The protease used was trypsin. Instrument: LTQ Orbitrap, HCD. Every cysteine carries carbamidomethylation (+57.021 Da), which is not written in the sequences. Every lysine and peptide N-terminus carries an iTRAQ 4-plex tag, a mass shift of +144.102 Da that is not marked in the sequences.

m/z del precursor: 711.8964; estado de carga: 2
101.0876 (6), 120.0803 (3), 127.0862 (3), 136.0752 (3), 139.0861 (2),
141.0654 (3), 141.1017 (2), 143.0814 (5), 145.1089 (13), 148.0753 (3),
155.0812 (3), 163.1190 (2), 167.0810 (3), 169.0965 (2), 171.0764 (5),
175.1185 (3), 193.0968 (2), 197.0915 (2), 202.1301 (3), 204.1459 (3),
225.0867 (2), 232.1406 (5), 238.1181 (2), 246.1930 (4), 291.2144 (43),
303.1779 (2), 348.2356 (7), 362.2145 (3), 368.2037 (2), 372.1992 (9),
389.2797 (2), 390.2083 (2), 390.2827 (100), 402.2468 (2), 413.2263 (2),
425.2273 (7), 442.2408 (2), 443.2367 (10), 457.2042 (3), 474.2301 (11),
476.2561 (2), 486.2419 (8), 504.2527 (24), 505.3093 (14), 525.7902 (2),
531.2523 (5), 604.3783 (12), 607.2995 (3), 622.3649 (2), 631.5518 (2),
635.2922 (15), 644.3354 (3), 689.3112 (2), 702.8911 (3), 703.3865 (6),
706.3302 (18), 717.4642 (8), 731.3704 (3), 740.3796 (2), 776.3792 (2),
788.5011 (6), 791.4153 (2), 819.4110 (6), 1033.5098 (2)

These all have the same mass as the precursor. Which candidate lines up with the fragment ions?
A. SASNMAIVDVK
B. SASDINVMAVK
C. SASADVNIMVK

(A)
The b and y ions that match come to 14 for A, 6 for B and 6 for C.

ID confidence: confident, 99%
What each peak is: 145.1089 tag ion | 204.1459 a1 | 232.1406 b1 | 291.2144 y1 | 303.1779 b2 | 362.2145 a3 | 372.1992 b3-H2O | 390.2083 b3 | 390.2827 y2 | 476.2561 a4 | 486.2419 b4-H2O | 504.2527 b4 | 505.3093 y3 | 604.3783 y4 | 607.2995 a5 | 635.2922 b5 | 702.8911 prec-H2O 2+ | 703.3865 prec-NH3 2+ | 706.3302 b6 | 717.4642 y5 | 788.5011 y6 | 791.4153 a7 | 819.4110 b7 | 1033.5098 b9